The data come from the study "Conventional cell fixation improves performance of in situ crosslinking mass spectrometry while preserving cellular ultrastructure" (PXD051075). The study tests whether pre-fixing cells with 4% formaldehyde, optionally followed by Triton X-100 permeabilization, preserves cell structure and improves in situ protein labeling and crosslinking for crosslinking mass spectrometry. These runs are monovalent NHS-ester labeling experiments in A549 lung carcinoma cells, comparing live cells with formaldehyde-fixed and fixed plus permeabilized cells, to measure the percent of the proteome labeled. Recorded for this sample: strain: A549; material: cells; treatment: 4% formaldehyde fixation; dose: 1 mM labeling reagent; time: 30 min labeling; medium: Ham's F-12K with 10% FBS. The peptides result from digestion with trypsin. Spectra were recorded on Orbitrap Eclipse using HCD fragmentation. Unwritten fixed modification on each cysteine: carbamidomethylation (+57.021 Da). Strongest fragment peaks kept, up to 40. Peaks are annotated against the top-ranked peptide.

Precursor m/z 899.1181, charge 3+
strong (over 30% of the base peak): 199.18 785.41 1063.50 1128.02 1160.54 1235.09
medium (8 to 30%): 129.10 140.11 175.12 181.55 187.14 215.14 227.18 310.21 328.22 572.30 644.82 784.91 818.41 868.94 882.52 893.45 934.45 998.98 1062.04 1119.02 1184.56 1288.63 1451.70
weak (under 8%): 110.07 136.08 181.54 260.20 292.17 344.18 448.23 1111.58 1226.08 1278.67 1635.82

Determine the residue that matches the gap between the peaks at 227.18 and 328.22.
Peak-to-peak difference 101.04; matches threonine (T), residue mass 101.05.

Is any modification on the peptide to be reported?
Yes, the peptide has propionylation on K10.

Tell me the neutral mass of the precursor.
Evaluating 3 × (m/z − 1.00728) gives 2694.332 Da.

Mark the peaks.
immonium Y (136.08) | y1 (175.12) | IT-28 internal (187.14) | a2 (199.18) | IT internal (215.14) | b2 (227.18) | YK internal (292.17) | b3-18 (310.21) | b3 (328.22) | TLE internal (344.18) | y5-17 (572.30) | y11(2+) (644.82) | y13(2+) (818.41) | y14(2+) (868.94) | y8 (934.45) | y16(2+) (998.98) | y9 (1063.50) | y18-18(2+) (1119.02) | y18(2+) (1128.02) | y10 (1160.54) | y19(2+) (1184.56) | y20-18(2+) (1226.08) | y20(2+) (1235.09) | y11 (1288.63) | y12 (1451.70) | y13 (1635.82)

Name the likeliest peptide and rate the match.
LITLEEEMTK(prop)YKPESEELTAER
Confidence: probable

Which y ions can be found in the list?
y1, y8, y9, y10, y11, y12, y13, y14, y16, y18, y19 and y20.

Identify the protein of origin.
Protein disulfide-isomerase (P4HB, P07237, Homo sapiens), residues 317 to 338.